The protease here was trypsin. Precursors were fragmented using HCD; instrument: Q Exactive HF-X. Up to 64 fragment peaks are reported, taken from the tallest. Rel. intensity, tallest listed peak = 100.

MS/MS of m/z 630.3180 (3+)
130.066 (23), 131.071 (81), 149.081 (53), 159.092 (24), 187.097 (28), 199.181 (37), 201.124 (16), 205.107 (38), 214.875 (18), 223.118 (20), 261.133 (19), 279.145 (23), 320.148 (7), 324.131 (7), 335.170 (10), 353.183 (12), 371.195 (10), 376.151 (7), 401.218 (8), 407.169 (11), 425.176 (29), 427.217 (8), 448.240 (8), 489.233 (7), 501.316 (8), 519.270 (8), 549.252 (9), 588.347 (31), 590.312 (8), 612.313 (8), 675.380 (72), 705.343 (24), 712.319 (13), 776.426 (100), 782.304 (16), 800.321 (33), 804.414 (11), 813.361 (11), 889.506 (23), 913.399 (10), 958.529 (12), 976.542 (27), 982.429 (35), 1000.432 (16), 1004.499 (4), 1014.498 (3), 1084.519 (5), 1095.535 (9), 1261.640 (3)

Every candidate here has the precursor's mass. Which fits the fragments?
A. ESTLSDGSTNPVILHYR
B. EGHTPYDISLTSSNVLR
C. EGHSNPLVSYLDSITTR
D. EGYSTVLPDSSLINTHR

Answer B: EGHTPYDISLTSSNVLR.

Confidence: 99%
Annotation: 201.124 int(IS), 324.131 b3, 376.151 int(PYD), 407.169 b4-H2O, 425.176 b4, 489.233 int(PYDI), 501.316 y4, 588.347 y5, 675.380 y6, 776.426 y7, 782.304 b7-H2O, 800.321 b7, 889.506 y8, 913.399 b8, 958.529 y9-H2O, 976.542 y9, 982.429 b9-H2O, 1000.432 b9